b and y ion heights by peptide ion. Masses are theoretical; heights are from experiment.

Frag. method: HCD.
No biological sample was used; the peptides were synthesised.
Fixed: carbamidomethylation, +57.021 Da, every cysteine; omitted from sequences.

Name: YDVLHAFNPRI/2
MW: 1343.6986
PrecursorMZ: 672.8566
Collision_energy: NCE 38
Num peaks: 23
132.102 1 y1
279.098 100 b2
288.203 1 y2
350.177 6 b6++
378.166 35 b3
385.256 23 y3
427.735 52 y7++
484.277 6 y8++
491.250 1 b4
499.299 12 y4
533.811 2 y9++
591.325 3 y10++
607.309 1 b10++
628.309 6 b5
646.367 45 y5
699.346 4 b6
717.404 94 y6
846.414 1 b7
854.463 81 y7
960.457 1 b8
967.547 21 y8
1066.616 5 y9
1181.643 3 y10

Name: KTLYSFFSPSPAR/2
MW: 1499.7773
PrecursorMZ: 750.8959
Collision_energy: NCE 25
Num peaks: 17
175.119 29 y1
230.150 27 b2
343.234 18 b3
506.297 45 b4
527.294 52 y5
593.329 21 b5
614.326 65 y6
686.848 9 y12++
740.398 36 b6
761.394 68 y7
887.466 30 b7
908.462 59 y8
974.498 25 b8
995.495 100 y9
1158.558 58 y10
1271.642 50 y11
1372.690 44 y12

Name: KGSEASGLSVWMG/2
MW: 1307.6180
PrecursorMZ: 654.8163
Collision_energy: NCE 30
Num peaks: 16
186.124 1 b2
207.080 39 y2
365.690 1 b8++
393.159 14 y3
402.198 1 b4
409.206 3 b9++
458.740 1 b10++
473.235 3 b5
551.780 17 b11++
560.267 3 b6
617.289 7 b7
617.300 7 b12++
730.373 12 b8
817.405 17 b9
916.473 100 b10
1102.553 50 b11

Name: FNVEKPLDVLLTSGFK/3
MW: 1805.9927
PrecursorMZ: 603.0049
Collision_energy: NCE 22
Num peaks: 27
147.113 2 y1
262.119 36 b2
326.687 6 y6++
351.203 3 y3
361.187 9 b3
383.229 15 y7++
414.734 2 b7++
432.763 7 y8++
438.235 11 y4
472.248 13 b8++
490.230 2 b4
521.782 29 b9++
539.282 44 y5
578.324 32 b10++
595.345 3 y11++
634.866 8 b11++
652.366 71 y6
659.392 12 y12++
723.914 44 y13++
765.451 34 y7
773.448 100 y14++
830.469 31 y15++
943.488 14 b8
979.546 3 y9
1042.557 30 b9
1155.641 8 b10
1189.683 7 y11

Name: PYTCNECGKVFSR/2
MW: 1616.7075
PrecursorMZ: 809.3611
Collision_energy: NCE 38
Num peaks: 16
175.119 45 y1
261.123 89 b2
262.151 41 y2
362.171 29 b3
409.219 61 y3
508.288 52 y4
628.779 28 y10++
679.303 30 y11++
693.404 44 y6
853.435 100 y7
982.477 59 y8
1096.520 93 y9
1256.551 79 y10
1356.571 13 b11
1357.599 94 y11
1520.662 34 y12

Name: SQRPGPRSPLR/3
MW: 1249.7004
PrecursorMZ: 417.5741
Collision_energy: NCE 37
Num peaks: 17
175.119 82 y1
186.603 2 b3++
193.132 8 y3++
216.098 18 b2
263.640 5 b5++
288.203 4 y2
363.224 6 y6++
372.199 24 b3
385.256 28 y3
390.217 24 b7++
391.735 10 y7++
433.733 20 b8++
440.262 100 y8++
472.288 36 y4
482.260 5 b9++
526.273 22 b5
538.802 7 b10++

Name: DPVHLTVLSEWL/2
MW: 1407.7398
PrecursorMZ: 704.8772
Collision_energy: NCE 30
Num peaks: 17
132.102 26 y1
213.087 2 b2
312.155 7 b3
318.181 100 y2
381.711 2 b7++
438.253 7 b8++
449.214 21 b4
481.769 6 b9++
546.290 2 b10++
562.298 36 b5
639.330 7 b11++
663.346 30 b6
762.414 46 b7
875.499 59 b8
962.531 18 b9
1091.573 51 b10
1277.652 4 b11

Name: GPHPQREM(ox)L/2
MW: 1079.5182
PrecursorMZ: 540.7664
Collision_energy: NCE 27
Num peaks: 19
132.102 1 y1
155.081 4 b2
279.137 1 y2
292.140 60 b3
337.180 1 b6++
389.193 1 b4
395.200 9 y6++
401.701 2 b7++
408.180 1 y3
463.729 89 y7++
475.219 8 b8++
512.256 3 y8++
517.252 2 b5
564.281 2 y4
673.353 1 b6
692.340 4 y5
789.392 100 y6
802.395 1 b7
926.451 10 y7

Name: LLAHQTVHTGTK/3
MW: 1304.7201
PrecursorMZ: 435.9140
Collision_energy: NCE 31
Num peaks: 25
147.113 18 y1
227.175 40 b2
248.160 6 y2
272.148 13 y5++
298.213 4 b3
305.182 17 y3
321.682 1 y6++
382.227 1 b7++
406.230 38 y4
435.271 3 b4
450.756 4 b8++
501.280 2 b9++
504.765 100 y9++
529.791 3 b10++
540.283 91 y10++
543.289 33 y5
563.330 4 b5
580.315 2 b11++
596.825 47 y11++
642.357 12 y6
664.378 7 b6
743.405 37 y7
763.446 6 b7
871.463 48 y8
1008.522 4 y9

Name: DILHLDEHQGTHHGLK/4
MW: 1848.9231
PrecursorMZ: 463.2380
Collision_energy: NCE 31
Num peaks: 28
147.113 48 y1
159.113 10 y3++
227.642 37 y4++
229.118 42 b2
240.134 9 b4++
317.218 20 y3
338.846 9 y9+++
375.206 14 y7++
381.860 12 y10+++
420.202 9 y11+++
439.236 9 y8++
454.277 16 y4
457.897 24 y12+++
479.261 27 b4
487.241 9 b8++
503.583 100 y13+++
507.765 6 y9++
530.918 13 b14+++
541.278 74 y14+++
551.270 13 b9++
572.286 22 y10++
579.781 11 b10++
629.800 11 y11++
630.304 20 b11++
686.342 38 y12++
707.372 25 b6
749.405 15 y7
754.871 7 y13++

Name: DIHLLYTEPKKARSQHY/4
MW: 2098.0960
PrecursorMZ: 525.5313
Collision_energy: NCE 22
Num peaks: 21
182.081 42 y1
229.118 11 b2
366.177 25 b3
372.209 51 y9+++
445.236 2 y7++
448.905 7 y11+++
479.261 11 b4
493.253 6 b8++
503.260 12 y12+++
509.283 6 y8++
540.955 34 y13+++
557.809 41 y9++
578.649 55 y14+++
592.345 7 b5
622.331 6 y10++
624.336 100 y15+++
640.015 45 b16+++
672.855 7 y11++
754.386 7 y12++
755.409 6 b6
810.928 3 y13++

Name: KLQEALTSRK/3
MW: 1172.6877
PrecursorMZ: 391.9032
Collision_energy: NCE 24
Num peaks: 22
147.113 5 y1
195.627 3 y3++
246.150 18 y4++
250.147 3 b4++
285.666 6 b5++
302.692 11 y5++
338.211 9 y6++
342.208 2 b6++
370.245 3 b3
390.246 28 y3
392.732 3 b7++
402.732 3 y7++
466.762 17 y8++
491.294 100 y4
499.287 27 b4
514.298 9 b9++
523.304 45 y9++
570.325 55 b5
604.378 25 y5
675.415 6 y6
683.409 12 b6
804.457 5 y7

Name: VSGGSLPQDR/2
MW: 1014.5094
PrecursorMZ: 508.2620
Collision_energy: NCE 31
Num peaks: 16
175.119 13 y1
187.108 33 b2
244.129 2 b3
290.146 2 y2
301.151 3 b4
388.183 2 b5
415.212 2 y8++
418.204 4 y3
458.728 5 y9++
501.267 3 b6
515.257 100 y4
628.341 16 y5
715.373 12 y6
772.395 18 y7
829.416 78 y8
916.448 56 y9